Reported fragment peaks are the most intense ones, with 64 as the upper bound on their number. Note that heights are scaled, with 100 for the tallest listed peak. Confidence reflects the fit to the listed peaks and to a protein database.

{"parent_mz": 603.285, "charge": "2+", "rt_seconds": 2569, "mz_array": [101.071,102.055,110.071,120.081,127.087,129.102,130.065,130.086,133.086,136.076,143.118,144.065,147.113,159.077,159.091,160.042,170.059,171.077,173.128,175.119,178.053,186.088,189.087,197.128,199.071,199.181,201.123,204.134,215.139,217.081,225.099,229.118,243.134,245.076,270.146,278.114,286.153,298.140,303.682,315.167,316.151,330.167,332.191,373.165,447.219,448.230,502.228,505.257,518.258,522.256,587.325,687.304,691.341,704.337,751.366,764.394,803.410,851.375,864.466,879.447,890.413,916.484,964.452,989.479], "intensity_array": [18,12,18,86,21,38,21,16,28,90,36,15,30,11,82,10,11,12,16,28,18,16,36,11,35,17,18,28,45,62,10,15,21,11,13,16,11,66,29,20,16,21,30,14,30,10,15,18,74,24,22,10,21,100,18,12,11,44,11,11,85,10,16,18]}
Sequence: DTVWWADQGK (prob. 99%)
Mods: none | Bonds covered: 8 of 9 | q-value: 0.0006 | Residues the ladder does not order: D1-T2
Fragment assignments:
101.071: Q immonium
129.102: y1-H2O+
130.086: y1-NH3+
147.113: y1+
159.091: W immonium
173.128: int. TV-CO
186.088: int. QG
189.087: a2+
199.071: b2-H2O+
201.123: int. TV
204.134: y2+
217.081: b2+
286.153: int. VW
298.140: b3-H2O+
315.167: y3-NH3+
316.151: b3+
332.191: y3+
373.165: int. WW
447.219: y4+
502.228: b4+
518.258: y5+
687.304: y6-NH3+
704.337: y6+
890.413: y7+
989.479: y8+

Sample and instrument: Peptides were generated by digestion with trypsin. The instrument was Q Exactive.